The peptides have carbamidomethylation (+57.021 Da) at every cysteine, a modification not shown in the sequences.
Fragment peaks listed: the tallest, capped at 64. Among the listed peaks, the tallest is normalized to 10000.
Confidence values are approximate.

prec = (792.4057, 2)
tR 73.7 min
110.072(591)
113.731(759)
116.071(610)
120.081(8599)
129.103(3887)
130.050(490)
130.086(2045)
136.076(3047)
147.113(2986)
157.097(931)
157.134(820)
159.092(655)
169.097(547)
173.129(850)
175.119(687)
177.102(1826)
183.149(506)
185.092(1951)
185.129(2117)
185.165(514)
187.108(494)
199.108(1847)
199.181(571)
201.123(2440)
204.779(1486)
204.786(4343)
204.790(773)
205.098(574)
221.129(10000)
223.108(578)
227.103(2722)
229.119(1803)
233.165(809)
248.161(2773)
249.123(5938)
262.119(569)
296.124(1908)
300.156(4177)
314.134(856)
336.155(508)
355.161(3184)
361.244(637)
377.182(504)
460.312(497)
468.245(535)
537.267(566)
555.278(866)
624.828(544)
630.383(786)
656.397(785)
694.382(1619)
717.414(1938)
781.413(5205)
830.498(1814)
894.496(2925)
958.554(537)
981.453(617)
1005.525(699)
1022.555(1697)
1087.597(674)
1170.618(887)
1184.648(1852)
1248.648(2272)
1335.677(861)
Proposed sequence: TFSPEQISSM[Oxidation]VLTK - almost certain, 99%
Mods: oxidation on M10; Calculated mass: 1582.7913 Da; Error: +3.5 ppm; Share of listed intensity explained: 71%; Bonds covered: 10 of 13; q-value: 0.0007; Residues whose order the peaks leave open: T1-F2, P4-E5, S9-M10
Ions assigned: y1 = 147.113 | y2 = 248.161 | y3 = 361.244 | y4 = 460.312 | y6 = 694.382 | y7 = 781.413 | y8 = 894.496 | y9 = 1022.555 | y11 = 1248.648 | y11++ = 624.828 | y12 = 1335.677 | b2 = 249.123 | b3 = 336.155 | y1-H2O = 129.103 | y1-NH3 = 130.086 | y6-CH4SO = 630.383 | y7-CH4SO = 717.414 | y8-CH4SO = 830.498 | y9-CH4SO = 958.554 | y9-NH3 = 1005.525 | y10-CH4SO = 1087.597 | y11-CH4SO = 1184.648 | a2 = 221.129 | int SP-CO = 157.097 | int IS-CO = 173.129 | int SP = 185.092 | int PE-CO = 199.108 | int IS = 201.123 | int PE = 227.103 | int SPE-H2O = 296.124 | int SPE = 314.134 | int PEQ = 355.161 | int PEQI = 468.245 | int PEQIS = 555.278 | immonium F = 120.081

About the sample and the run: Digestion: trypsin. The mass spectrometer was Q Exactive.